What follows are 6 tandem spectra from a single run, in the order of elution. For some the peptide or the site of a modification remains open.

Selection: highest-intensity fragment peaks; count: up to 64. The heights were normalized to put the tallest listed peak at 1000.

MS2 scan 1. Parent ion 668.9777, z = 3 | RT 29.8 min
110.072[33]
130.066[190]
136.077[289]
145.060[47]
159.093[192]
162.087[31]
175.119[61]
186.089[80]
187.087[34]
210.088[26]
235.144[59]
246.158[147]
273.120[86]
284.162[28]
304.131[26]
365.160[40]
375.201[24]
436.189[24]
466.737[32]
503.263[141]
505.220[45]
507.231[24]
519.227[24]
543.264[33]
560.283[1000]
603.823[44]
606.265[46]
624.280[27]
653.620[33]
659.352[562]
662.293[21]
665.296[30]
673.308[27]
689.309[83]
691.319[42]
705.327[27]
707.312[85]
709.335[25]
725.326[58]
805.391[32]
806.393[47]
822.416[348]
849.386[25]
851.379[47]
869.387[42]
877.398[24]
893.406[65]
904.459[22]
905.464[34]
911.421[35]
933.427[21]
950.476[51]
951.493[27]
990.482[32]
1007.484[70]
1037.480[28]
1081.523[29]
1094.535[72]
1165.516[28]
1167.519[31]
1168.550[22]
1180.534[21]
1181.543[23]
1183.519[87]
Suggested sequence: (ac)-NAHSATTWSGQYVGGAEAR [0.85]
Mods: acetylation on the N-terminus
Elemental formula: C85H125N27O30
Theoretical neutral mass: 2003.9086 Da
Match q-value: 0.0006
Species: Streptomyces avidinii
Assigned peaks:
110.072[33] immonium H
130.066[190] n/a
136.077[289] immonium Y
145.060[47] internal SG
159.093[192] immonium W
162.087[31] n/a
175.119[61] y1+
186.089[80] internal GQ
187.087[34] n/a
210.088[26] b2-H2O+
235.144[59] n/a
246.158[147] y2+
273.120[86] internal SGQ
284.162[28] n/a
304.131[26] b6-NH3++
365.160[40] b3+
375.201[24] y3+
436.189[24] internal SGQY
466.737[32] y9-H2O++
503.263[141] y5+
505.220[45] b5-H2O+
507.231[24] n/a
519.227[24] b10-H2O++
543.264[33] n/a
560.283[1000] y6+
603.823[44] n/a
606.265[46] b6-H2O+
624.280[27] b6+
653.620[33] n/a
659.352[562] y7+
662.293[21] n/a
665.296[30] n/a
673.308[27] n/a
689.309[83] n/a
691.319[42] n/a
705.327[27] n/a
707.312[85] b7-H2O+
709.335[25] n/a
725.326[58] b7+
805.391[32] y8-NH3+
806.393[47] n/a
822.416[348] y8+
849.386[25] n/a
851.379[47] n/a
869.387[42] n/a
877.398[24] n/a
893.406[65] n/a
904.459[22] n/a
905.464[34] n/a
911.421[35] n/a
933.427[21] n/a
950.476[51] y9+
951.493[27] n/a
990.482[32] n/a
1007.484[70] n/a
1037.480[28] n/a
1081.523[29] n/a
1094.535[72] y11+
1165.516[28] b11-H2O+
1167.519[31] n/a
1168.550[22] n/a
1180.534[21] n/a
1181.543[23] n/a
1183.519[87] b11+

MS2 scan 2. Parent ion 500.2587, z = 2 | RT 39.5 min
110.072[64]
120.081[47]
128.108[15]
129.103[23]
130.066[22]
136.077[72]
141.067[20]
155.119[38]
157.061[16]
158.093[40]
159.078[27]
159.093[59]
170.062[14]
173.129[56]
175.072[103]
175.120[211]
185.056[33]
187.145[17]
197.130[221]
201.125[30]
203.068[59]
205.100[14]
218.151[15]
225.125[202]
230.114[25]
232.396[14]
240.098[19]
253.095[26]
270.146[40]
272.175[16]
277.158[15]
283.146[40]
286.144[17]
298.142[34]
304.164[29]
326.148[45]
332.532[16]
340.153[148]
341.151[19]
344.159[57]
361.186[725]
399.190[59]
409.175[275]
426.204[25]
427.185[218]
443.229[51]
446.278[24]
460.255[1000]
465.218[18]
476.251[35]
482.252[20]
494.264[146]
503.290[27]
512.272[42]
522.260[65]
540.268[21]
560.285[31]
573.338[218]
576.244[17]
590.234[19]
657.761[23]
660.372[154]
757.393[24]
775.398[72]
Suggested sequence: Q(-nh3)LDSIVGER [0.75]
Assigned peaks:
110.072[64] n/a
120.081[47] n/a
128.108[15] n/a
129.103[23] n/a
130.066[22] n/a
136.077[72] n/a
141.067[20] n/a
155.119[38] n/a
157.061[16] n/a
158.093[40] y1-NH3+
159.078[27] n/a
159.093[59] n/a
170.062[14] n/a
173.129[56] internal SI-CO
175.072[103] internal DS-CO
175.120[211] y1+
185.056[33] internal DS-H2O
187.145[17] n/a
197.130[221] a2+
201.125[30] internal SI
203.068[59] internal DS
205.100[14] n/a
218.151[15] n/a
225.125[202] b2+
230.114[25] n/a
232.396[14] n/a
240.098[19] n/a
253.095[26] n/a
270.146[40] n/a
272.175[16] n/a
277.158[15] n/a
283.146[40] n/a
286.144[17] internal VGE
298.142[34] n/a
304.164[29] y2+
326.148[45] n/a
332.532[16] n/a
340.153[148] b3+
341.151[19] n/a
344.159[57] y3-NH3+
361.186[725] y3+
399.190[59] a4+
409.175[275] b4-H2O+
426.204[25] n/a
427.185[218] b4+
443.229[51] y4-NH3+
446.278[24] n/a
460.255[1000] y4+
465.218[18] n/a
476.251[35] n/a
482.252[20] n/a
494.264[146] n/a
503.290[27] n/a
512.272[42] a5+
522.260[65] b5-H2O+
540.268[21] b5+
560.285[31] n/a
573.338[218] y5+
576.244[17] n/a
590.234[19] n/a
657.761[23] n/a
660.372[154] y6+
757.393[24] y7-H2O+
775.398[72] y7+

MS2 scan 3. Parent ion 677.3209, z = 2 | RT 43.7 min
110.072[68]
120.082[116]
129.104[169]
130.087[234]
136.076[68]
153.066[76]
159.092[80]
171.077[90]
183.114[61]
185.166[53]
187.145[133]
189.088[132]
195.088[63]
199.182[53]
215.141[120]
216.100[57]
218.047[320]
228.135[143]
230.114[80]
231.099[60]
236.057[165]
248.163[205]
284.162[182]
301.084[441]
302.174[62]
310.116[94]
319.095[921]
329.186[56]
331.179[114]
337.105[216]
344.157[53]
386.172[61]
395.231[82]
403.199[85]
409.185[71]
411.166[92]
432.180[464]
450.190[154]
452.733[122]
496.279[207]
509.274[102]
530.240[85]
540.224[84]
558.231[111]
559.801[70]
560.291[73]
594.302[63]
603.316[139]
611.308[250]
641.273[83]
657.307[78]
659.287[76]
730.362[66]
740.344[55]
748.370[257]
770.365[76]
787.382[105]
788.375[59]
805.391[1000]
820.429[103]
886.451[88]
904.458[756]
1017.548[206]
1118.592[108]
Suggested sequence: GTGTDTDTGTVTAR at M+1 [0.30]
Assigned peaks:
110.072[68] n/a
120.082[116] n/a
129.104[169] n/a
130.087[234] n/a
136.076[68] n/a
153.066[76] n/a
159.092[80] n/a
171.077[90] n/a
183.114[61] n/a
185.166[53] n/a
187.145[133] n/a
189.088[132] n/a
195.088[63] n/a
199.182[53] n/a
215.141[120] n/a
216.100[57] b3+
218.047[320] n/a
228.135[143] n/a
230.114[80] n/a
231.099[60] n/a
236.057[165] n/a
248.163[205] n/a
284.162[182] n/a
301.084[441] n/a
302.174[62] n/a
310.116[94] n/a
319.095[921] n/a
329.186[56] n/a
331.179[114] n/a
337.105[216] n/a
344.157[53] n/a
386.172[61] n/a
395.231[82] n/a
403.199[85] n/a
409.185[71] n/a
411.166[92] n/a
432.180[464] b5+
450.190[154] n/a
452.733[122] n/a
496.279[207] n/a
509.274[102] n/a
530.240[85] n/a
540.224[84] n/a
558.231[111] n/a
559.801[70] n/a
560.291[73] n/a
594.302[63] n/a
603.316[139] n/a
611.308[250] n/a
641.273[83] n/a
657.307[78] n/a
659.287[76] n/a
730.362[66] n/a
740.344[55] n/a
748.370[257] n/a
770.365[76] n/a
787.382[105] n/a
788.375[59] n/a
805.391[1000] n/a
820.429[103] y8+
886.451[88] n/a
904.458[756] n/a
1017.548[206] n/a
1118.592[108] n/a

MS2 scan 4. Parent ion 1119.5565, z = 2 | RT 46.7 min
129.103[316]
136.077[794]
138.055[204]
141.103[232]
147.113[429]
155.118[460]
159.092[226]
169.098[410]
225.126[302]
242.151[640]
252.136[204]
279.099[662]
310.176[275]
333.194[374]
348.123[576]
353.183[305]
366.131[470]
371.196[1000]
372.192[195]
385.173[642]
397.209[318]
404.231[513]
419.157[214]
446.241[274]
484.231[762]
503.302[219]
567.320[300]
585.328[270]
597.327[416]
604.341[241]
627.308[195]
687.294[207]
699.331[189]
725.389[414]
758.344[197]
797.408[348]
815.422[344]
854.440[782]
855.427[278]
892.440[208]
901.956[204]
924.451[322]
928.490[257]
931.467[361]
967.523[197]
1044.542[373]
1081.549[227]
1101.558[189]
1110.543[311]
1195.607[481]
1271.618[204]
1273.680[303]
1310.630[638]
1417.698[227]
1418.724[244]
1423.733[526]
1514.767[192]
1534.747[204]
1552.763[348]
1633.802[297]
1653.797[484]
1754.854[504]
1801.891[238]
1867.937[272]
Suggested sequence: (+26)-SKELTTEIDNNIEQISSYK [0.70]
Assigned peaks:
129.103[316] y1-H2O+
136.077[794] immonium Y
138.055[204] n/a
141.103[232] n/a
147.113[429] y1+
155.118[460] n/a
159.092[226] n/a
169.098[410] n/a
225.126[302] b2-NH3+
242.151[640] b2+
252.136[204] n/a
279.099[662] n/a
310.176[275] y2+
333.194[374] n/a
348.123[576] n/a
353.183[305] b3-H2O+
366.131[470] n/a
371.196[1000] b3+
372.192[195] n/a
385.173[642] n/a
397.209[318] y3+
404.231[513] n/a
419.157[214] n/a
446.241[274] n/a
484.231[762] y4+
503.302[219] n/a
567.320[300] b5-H2O+
585.328[270] b5+
597.327[416] y5+
604.341[241] n/a
627.308[195] b11-H2O++
687.294[207] n/a
699.331[189] n/a
725.389[414] y6+
758.344[197] n/a
797.408[348] b7-H2O+
815.422[344] b7+
854.440[782] y7+
855.427[278] n/a
892.440[208] n/a
901.956[204] n/a
924.451[322] n/a
928.490[257] b8+
931.467[361] n/a
967.523[197] y8+
1044.542[373] n/a
1081.549[227] y9+
1101.558[189] n/a
1110.543[311] prec-H2O++
1195.607[481] y10+
1271.618[204] b11+
1273.680[303] n/a
1310.630[638] y11+
1417.698[227] n/a
1418.724[244] n/a
1423.733[526] y12+
1514.767[192] n/a
1534.747[204] y13-H2O+
1552.763[348] y13+
1633.802[297] n/a
1653.797[484] y14+
1754.854[504] b15+
1801.891[238] n/a
1867.937[272] y16+

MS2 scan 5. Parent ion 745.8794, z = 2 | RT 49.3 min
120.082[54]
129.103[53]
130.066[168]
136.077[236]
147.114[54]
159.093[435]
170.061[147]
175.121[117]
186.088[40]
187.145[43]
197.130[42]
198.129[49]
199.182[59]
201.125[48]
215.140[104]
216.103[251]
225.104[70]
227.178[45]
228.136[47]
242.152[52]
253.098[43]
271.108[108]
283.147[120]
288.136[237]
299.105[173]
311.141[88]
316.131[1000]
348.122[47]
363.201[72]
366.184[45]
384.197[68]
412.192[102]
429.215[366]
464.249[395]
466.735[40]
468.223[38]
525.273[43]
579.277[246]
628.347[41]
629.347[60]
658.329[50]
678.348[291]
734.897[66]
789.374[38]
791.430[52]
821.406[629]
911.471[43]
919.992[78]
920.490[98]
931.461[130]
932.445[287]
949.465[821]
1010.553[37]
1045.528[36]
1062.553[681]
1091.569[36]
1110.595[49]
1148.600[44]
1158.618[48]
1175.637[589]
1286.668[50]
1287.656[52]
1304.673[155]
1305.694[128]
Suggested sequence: WELLQQ(deam)VDTTTR [0.95]
Mods: deamidation on Q6
Elemental formula: C65H103N17O23
Theoretical neutral mass: 1489.7413 Da
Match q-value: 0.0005
Species: Mus musculus
Assigned peaks:
120.082[54] n/a
129.103[53] n/a
130.066[168] n/a
136.077[236] n/a
147.114[54] n/a
159.093[435] immonium W
170.061[147] n/a
175.121[117] y1+
186.088[40] n/a
187.145[43] n/a
197.130[42] n/a
198.129[49] n/a
199.182[59] internal LL-CO
201.125[48] n/a
215.140[104] n/a
216.103[251] n/a
225.104[70] n/a
227.178[45] internal LL
228.136[47] n/a
242.152[52] internal LQ
253.098[43] n/a
271.108[108] n/a
283.147[120] n/a
288.136[237] a2+
299.105[173] n/a
311.141[88] n/a
316.131[1000] b2+
348.122[47] n/a
363.201[72] n/a
366.184[45] n/a
384.197[68] n/a
412.192[102] n/a
429.215[366] b3+
464.249[395] n/a
466.735[40] n/a
468.223[38] n/a
525.273[43] n/a
579.277[246] n/a
628.347[41] n/a
629.347[60] n/a
658.329[50] n/a
678.348[291] n/a
734.897[66] n/a
789.374[38] n/a
791.430[52] n/a
821.406[629] y7+
911.471[43] n/a
919.992[78] n/a
920.490[98] n/a
931.461[130] y8-H2O+
932.445[287] y8-NH3+
949.465[821] y8+
1010.553[37] n/a
1045.528[36] y9-NH3+
1062.553[681] y9+
1091.569[36] n/a
1110.595[49] n/a
1148.600[44] n/a
1158.618[48] y10-NH3+
1175.637[589] y10+
1286.668[50] y11-H2O+
1287.656[52] y11-NH3+
1304.673[155] y11+
1305.694[128] n/a

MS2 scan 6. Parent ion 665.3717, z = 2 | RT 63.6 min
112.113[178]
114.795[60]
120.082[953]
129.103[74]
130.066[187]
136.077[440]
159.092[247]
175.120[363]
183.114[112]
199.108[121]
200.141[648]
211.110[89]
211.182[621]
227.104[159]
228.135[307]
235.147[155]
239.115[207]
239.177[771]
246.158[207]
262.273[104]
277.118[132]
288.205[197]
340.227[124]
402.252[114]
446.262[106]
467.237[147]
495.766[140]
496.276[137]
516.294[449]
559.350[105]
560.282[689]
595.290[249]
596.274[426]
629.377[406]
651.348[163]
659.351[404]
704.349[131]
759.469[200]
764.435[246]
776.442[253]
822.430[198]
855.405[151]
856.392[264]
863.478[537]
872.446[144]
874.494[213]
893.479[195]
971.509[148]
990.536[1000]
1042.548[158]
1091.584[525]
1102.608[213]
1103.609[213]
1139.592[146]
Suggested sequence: (+26)-VLTPELYAELR [0.80]
Assigned peaks:
112.113[178] n/a
114.795[60] n/a
120.082[953] n/a
129.103[74] n/a
130.066[187] n/a
136.077[440] immonium Y
159.092[247] n/a
175.120[363] y1+
183.114[112] n/a
199.108[121] n/a
200.141[648] n/a
211.110[89] n/a
211.182[621] a2+
227.104[159] n/a
228.135[307] n/a
235.147[155] n/a
239.115[207] n/a
239.177[771] b2+
246.158[207] n/a
262.273[104] n/a
277.118[132] n/a
288.205[197] y2+
340.227[124] b3+
402.252[114] n/a
446.262[106] n/a
467.237[147] n/a
495.766[140] y8++
496.276[137] n/a
516.294[449] n/a
559.350[105] n/a
560.282[689] n/a
595.290[249] n/a
596.274[426] n/a
629.377[406] n/a
651.348[163] y5+
659.351[404] n/a
704.349[131] n/a
759.469[200] n/a
764.435[246] y6+
776.442[253] n/a
822.430[198] n/a
855.405[151] n/a
856.392[264] n/a
863.478[537] n/a
872.446[144] n/a
874.494[213] n/a
893.479[195] y7+
971.509[148] n/a
990.536[1000] y8+
1042.548[158] b9+
1091.584[525] y9+
1102.608[213] n/a
1103.609[213] n/a
1139.592[146] n/a

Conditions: The material is from Mus musculus. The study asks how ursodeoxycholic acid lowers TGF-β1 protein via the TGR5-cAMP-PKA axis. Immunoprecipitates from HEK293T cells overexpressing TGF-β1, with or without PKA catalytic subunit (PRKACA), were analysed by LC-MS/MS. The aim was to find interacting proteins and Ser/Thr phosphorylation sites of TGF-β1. The sample: strain: HEK293T; material: immunoprecipitate from cells. The proteins had been digested by trypsin. The measurements used Orbitrap Fusion Lumos as the mass spectrometer and HCD for fragmentation.